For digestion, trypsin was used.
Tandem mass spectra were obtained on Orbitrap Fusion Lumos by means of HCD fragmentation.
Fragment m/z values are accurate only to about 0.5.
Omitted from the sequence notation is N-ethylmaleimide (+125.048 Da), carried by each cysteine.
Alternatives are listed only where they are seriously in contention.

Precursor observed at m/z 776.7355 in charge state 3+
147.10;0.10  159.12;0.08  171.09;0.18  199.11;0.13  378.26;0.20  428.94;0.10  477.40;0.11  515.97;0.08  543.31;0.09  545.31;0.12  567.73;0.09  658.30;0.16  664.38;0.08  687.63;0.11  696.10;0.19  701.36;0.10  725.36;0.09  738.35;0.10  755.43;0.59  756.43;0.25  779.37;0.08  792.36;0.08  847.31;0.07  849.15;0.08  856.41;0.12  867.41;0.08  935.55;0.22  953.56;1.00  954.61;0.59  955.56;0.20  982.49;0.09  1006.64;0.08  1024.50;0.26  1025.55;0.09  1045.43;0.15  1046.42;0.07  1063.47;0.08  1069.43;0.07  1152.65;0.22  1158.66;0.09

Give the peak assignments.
{"y4": 545.31, "y5 +L": 658.30, "y6 +P": 755.43, "y6^2+": 378.26, "y7 +T": 856.41, "y7^2+": 428.94, "y8 +P": 953.56, "y8^2+": 477.40, "y9 +A": 1024.50, "y10 +Q": 1152.65, "b2 +GL": 171.09, "b7": 847.31, "b9 +DT": 1063.47, "y6-NH3": 738.35, "y8-H2O": 935.55, "y9-H2O": 1006.64, "b9-H2O": 1045.43, "a5": 543.31, "imm(W)": 159.12, "y6 M+1": 756.43, "y8 M+1": 954.61, "y9 M+1": 1025.55, "b9-H2O M+1": 1046.42}

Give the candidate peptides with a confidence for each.
GLTWLM[+15.9949]EDTLQAPTPLQIER, probability 99%

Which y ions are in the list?
y4, y5, y6, y7, y8, y9 and y10.

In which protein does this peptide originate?
1-phosphatidylinositol 4,5-bisphosphate phosphodiesterase gamma-1 (PLCG1, P19174, Homo sapiens), residues 136 to 155.

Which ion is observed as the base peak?
mz=953.56; ion=y8; description=the last 8 residues (PTPLQIER), charge 1+